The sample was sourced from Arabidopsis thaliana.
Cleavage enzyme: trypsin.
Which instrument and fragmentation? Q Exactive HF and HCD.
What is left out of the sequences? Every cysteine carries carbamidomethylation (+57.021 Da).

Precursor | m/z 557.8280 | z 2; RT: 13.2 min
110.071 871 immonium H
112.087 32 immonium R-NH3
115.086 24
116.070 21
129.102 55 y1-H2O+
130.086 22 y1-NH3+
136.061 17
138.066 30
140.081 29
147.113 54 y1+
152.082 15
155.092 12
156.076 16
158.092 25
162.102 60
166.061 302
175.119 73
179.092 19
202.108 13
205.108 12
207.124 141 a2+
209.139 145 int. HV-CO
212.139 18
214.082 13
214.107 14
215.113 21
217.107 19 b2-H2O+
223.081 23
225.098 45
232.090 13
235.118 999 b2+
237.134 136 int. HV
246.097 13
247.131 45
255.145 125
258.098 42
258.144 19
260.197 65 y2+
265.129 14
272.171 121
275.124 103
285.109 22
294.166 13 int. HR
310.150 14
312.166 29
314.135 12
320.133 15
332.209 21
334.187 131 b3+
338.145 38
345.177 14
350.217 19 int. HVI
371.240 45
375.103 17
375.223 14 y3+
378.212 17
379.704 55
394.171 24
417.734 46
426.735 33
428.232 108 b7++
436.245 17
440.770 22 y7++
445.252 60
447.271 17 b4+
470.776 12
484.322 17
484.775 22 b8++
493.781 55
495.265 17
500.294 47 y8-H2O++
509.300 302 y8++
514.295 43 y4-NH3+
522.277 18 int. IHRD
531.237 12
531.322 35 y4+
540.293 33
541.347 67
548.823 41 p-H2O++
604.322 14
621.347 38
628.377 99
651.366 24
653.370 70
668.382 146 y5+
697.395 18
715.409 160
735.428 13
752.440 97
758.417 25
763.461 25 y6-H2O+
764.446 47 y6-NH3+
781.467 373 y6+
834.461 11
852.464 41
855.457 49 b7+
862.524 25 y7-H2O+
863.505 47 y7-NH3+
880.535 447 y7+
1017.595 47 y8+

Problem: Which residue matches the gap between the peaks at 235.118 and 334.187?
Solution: Measured gap 99.069 versus residue mass 99.068: a match to valine (V).

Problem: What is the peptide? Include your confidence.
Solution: PHVIHRDIK 99%

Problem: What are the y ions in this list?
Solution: y1, y2, y3, y4, y5, y6, y7 and y8.